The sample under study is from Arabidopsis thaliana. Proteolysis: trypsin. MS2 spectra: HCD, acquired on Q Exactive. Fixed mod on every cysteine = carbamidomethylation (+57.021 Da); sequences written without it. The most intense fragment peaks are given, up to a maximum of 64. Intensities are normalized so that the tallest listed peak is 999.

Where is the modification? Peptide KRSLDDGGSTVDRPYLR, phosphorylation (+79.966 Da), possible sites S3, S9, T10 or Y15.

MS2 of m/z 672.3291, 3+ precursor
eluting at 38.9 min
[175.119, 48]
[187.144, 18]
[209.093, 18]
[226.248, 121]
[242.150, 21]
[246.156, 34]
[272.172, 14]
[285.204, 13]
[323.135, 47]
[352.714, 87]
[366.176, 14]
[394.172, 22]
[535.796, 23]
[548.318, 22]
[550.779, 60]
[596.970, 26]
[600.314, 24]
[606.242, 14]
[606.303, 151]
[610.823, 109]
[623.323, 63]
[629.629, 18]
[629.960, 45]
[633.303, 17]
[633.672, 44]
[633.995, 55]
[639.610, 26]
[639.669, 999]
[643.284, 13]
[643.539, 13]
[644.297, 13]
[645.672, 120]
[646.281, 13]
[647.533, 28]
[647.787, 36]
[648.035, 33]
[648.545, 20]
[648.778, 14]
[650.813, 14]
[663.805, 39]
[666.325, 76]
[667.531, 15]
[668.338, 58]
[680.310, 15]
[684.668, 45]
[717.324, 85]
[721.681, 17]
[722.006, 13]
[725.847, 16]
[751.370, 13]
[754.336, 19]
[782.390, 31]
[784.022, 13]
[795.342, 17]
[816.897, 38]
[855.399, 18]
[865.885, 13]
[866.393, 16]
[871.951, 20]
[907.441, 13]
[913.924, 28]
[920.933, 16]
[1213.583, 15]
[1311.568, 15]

The modification must be on S3, not on S9, to fit y11++ at 610.823, y12++ at 668.338 and y14++ at 782.390. Take y11++ at 610.823, y12++ at 668.338 and y14++ at 782.390: this evidence fits S3 and not T10. S3, not Y15, is consistent with y5++ at 352.714, y11++ at 610.823 and y12++ at 668.338. Site assignment: S3 (KRS[Phospho]LDDGGSTVDRPYLR).

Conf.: confident
Peaks accounted for: 639.669: precursor-H3PO4+++, 610.823: y11++, 352.714: y5++, 717.324: y13-NH3++, 666.325: precursor-H2O+++, 668.338: y12++, 175.119: y1+, 816.897: y15-H3PO4++, 782.390: y14++, 548.318: y4+, 871.951: b16-H3PO4++, 855.399: b15-H2O++, 629.629: y16+++, 795.342: b6+, 920.933: b16++, 725.847: y13++, 866.393: y15++ M+1, 1213.583: b12-H3PO4+, 1311.568: b12+, 680.310: b5+, 865.885: y15++, 285.204: b2+